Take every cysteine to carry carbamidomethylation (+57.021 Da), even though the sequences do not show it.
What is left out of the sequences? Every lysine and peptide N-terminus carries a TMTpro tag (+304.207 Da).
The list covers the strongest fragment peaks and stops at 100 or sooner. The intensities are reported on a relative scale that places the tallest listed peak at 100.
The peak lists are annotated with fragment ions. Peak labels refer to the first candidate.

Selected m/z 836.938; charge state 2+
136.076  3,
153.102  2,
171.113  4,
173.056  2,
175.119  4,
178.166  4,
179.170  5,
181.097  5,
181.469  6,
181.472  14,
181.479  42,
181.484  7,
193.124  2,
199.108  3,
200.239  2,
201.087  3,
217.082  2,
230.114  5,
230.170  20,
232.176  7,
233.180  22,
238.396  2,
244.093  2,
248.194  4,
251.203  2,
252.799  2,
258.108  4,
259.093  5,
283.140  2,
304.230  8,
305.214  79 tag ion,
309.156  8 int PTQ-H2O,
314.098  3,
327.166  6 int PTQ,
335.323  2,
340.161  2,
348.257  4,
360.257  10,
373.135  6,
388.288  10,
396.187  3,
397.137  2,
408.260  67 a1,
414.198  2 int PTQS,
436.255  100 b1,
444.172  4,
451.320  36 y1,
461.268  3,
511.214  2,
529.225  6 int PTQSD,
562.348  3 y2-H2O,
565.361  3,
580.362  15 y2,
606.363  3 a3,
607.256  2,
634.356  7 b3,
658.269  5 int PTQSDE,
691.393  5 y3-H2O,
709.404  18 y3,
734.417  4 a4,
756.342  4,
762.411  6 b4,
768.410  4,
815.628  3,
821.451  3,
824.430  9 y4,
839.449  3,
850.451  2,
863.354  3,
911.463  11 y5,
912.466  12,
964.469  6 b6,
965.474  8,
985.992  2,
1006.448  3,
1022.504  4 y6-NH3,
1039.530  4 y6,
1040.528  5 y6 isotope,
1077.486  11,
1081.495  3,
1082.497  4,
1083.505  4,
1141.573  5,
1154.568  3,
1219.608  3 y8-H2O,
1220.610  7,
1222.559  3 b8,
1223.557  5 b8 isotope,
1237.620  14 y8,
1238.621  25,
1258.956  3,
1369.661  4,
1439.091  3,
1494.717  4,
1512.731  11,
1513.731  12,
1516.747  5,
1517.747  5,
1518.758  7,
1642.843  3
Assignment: MPTQSDEEK
How sure: almost certain
PTMs: only the fixed ones
Formula: C58[13C]14H119N13[15N]4O25S
Theoretical neutral mass: 1671.8635 Da
Explained intensity: 51%
Backbone bonds with an ion: 7 of 8
Protein match: Metastasis-associated protein MTA3 (Mta3, Q924K8)
Organism: Mus musculus
Neutral mass: 1671.861 Da
Stretches of unproven order: P2-T3

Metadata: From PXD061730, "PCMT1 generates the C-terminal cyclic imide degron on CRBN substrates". The study covers Homo sapiens and Mus musculus. Conditions of this sample: run type: fraction series; material: hippocampus; tmt channels: wild type and Crbn knockout mice (4 each); fraction: 14. The protease here was trypsin. Recorded with HCD fragmentation (instrument: Orbitrap Eclipse).